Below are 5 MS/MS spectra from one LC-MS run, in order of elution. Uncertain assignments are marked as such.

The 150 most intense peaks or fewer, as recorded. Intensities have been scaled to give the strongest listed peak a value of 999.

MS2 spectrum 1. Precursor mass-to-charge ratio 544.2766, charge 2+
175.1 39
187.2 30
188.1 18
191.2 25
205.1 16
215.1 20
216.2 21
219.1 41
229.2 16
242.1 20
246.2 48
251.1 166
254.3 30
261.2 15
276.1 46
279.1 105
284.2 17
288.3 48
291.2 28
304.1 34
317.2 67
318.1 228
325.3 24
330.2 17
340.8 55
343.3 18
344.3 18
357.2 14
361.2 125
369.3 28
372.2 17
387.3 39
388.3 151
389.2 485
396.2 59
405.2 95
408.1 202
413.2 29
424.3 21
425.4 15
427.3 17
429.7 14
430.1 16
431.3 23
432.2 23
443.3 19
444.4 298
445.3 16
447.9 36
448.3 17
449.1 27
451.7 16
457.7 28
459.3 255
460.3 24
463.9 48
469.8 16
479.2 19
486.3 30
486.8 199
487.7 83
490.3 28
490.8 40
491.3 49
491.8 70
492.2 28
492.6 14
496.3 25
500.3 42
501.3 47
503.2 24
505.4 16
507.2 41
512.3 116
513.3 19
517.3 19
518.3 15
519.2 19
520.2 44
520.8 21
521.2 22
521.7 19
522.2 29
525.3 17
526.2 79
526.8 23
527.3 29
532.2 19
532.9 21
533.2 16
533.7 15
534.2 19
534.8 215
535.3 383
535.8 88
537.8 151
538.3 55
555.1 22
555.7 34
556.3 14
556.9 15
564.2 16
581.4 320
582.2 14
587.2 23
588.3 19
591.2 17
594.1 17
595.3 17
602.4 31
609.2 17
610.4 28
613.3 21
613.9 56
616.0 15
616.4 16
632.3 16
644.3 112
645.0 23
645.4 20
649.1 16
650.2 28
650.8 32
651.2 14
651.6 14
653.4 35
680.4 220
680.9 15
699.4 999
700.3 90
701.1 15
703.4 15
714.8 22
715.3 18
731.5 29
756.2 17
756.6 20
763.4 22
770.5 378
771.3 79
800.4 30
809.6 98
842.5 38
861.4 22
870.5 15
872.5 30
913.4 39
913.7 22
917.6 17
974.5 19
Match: DYEVHGVIR
Confidence: very strong, 98%
Mods: none
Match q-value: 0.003
Protein's organism: Prymnesium parvum
Peak labels:
- y1, 175.1
- y2, 288.3
- y3, 387.3
- y4, 444.4
- y5, 581.4
- y6, 680.4
- y7, 809.6
- y7++, 405.2
- y8++, 486.8
- b2, 279.1
- b3, 408.1
- b4, 507.2
- b5, 644.3
- b7, 800.4
- y3-H2O, 369.3
- a2, 251.1
- precursor-H2O++, 535.3
- y4 isotope, 445.3

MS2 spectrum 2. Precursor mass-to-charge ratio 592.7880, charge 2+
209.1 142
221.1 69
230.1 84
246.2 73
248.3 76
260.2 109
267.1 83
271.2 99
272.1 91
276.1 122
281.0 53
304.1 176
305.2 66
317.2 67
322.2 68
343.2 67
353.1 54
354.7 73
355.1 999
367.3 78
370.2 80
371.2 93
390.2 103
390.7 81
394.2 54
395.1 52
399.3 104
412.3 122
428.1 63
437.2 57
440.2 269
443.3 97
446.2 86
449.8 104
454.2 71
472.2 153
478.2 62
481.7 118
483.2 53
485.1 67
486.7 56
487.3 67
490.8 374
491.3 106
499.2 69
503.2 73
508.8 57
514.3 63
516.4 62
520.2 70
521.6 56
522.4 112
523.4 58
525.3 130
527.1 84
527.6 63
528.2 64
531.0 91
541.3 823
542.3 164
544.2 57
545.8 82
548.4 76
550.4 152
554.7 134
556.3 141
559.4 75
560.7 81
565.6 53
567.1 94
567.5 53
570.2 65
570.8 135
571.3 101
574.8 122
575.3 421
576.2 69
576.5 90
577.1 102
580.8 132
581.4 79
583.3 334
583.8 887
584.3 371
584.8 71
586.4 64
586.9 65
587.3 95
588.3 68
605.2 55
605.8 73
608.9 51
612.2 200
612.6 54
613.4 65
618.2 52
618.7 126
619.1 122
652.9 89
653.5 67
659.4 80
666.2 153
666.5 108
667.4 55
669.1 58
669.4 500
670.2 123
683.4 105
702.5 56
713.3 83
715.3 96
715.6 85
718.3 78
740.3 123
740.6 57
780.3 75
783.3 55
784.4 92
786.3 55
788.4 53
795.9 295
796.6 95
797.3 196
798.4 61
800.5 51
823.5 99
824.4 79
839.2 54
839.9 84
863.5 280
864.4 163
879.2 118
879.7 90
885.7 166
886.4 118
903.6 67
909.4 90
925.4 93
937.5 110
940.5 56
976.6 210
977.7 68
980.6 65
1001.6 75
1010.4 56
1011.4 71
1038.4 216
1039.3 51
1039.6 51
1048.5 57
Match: unknown

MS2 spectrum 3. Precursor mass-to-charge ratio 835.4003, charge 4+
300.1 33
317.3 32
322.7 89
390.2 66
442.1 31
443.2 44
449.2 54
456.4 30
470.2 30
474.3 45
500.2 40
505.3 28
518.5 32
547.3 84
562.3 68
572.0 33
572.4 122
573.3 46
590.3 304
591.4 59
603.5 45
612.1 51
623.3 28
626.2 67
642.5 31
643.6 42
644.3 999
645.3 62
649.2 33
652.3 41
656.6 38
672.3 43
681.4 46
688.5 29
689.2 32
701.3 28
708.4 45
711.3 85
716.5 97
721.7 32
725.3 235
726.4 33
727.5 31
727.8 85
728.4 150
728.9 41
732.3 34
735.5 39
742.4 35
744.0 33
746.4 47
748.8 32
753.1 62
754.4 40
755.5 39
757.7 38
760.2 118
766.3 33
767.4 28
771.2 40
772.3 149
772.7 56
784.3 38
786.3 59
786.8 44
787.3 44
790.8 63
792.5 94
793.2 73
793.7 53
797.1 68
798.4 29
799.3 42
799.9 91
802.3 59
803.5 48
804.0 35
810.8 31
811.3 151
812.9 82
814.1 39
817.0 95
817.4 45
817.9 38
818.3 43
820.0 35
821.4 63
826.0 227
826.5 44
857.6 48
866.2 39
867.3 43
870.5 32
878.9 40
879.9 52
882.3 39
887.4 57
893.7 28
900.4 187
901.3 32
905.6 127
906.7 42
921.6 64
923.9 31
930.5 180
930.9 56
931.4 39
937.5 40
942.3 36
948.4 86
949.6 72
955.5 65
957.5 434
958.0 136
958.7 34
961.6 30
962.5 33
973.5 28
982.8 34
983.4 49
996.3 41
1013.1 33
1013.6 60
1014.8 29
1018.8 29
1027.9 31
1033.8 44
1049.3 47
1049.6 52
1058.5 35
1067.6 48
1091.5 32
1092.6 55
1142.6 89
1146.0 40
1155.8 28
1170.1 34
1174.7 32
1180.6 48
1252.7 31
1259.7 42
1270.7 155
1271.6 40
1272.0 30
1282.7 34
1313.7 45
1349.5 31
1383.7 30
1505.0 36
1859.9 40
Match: not identified

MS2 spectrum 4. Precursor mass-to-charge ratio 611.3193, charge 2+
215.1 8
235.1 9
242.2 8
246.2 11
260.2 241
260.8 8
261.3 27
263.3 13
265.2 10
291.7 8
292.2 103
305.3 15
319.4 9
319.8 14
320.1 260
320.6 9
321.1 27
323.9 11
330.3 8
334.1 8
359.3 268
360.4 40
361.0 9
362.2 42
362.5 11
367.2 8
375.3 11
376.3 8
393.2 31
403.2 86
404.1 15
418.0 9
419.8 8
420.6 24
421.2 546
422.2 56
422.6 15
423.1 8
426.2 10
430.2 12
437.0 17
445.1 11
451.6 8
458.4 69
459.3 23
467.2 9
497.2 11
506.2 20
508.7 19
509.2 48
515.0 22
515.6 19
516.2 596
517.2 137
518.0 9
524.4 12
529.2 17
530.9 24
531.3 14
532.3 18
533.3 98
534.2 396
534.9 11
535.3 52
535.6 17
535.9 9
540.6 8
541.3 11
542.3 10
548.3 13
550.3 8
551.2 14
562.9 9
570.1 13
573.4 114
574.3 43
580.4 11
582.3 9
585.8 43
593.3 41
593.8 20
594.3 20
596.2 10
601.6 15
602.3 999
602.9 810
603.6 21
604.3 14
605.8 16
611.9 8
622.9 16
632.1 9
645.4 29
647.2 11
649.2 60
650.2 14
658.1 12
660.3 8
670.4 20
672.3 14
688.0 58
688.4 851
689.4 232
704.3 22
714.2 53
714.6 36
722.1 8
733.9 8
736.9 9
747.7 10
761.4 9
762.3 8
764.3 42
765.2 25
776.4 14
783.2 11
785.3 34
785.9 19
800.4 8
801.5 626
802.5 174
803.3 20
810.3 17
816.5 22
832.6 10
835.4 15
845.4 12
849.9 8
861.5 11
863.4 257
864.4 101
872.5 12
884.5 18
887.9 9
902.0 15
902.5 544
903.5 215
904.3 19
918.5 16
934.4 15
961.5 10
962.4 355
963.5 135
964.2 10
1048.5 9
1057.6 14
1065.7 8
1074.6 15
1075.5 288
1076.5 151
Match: no peptide assigned

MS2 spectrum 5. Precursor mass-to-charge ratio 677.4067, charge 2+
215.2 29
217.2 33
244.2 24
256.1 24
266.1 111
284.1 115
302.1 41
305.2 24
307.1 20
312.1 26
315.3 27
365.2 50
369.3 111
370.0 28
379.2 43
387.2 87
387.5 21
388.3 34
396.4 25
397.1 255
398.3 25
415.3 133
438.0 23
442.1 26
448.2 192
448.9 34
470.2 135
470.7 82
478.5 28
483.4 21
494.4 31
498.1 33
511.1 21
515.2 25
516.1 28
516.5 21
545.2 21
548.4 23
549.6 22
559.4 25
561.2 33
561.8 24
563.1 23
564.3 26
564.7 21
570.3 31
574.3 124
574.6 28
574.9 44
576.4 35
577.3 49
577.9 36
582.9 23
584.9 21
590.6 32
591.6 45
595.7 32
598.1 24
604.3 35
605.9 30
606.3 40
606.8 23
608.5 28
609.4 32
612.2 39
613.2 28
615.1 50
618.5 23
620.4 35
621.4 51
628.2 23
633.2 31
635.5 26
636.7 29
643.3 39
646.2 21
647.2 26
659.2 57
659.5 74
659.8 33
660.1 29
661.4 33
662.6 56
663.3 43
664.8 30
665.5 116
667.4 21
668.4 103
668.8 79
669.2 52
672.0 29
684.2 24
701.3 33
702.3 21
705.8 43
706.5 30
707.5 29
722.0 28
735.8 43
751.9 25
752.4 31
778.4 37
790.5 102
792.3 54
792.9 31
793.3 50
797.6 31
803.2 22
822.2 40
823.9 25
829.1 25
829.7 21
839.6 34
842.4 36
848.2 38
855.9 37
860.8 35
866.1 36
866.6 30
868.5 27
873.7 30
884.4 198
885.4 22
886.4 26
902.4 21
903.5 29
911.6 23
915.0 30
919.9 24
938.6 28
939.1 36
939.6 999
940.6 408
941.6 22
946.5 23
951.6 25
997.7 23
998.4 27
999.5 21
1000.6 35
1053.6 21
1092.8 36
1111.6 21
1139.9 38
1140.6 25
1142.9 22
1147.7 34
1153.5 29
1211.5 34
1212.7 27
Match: LTSLPPGFLALPK
Confidence: weak, 45%
Peak labels:
- y2, 244.2
- y9, 939.6
- y9++, 470.2
- b2, 215.2
- b3, 302.1
- b4, 415.3
- b6, 609.4
- b3-H2O, 284.1
- b4-H2O, 397.1
- b5-H2O, 494.4
- a4, 387.2
- precursor-H2O++, 668.4
- b4-H2O isotope, 398.3
- y9 isotope, 940.6

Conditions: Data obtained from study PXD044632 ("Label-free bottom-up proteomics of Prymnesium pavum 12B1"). Sample from Prymnesium parvum. The digest was prepared with trypsin. Instrument used: Orbitrap Fusion. Fragmentation used: CID. Fragment m/z values are accurate only to about 0.5.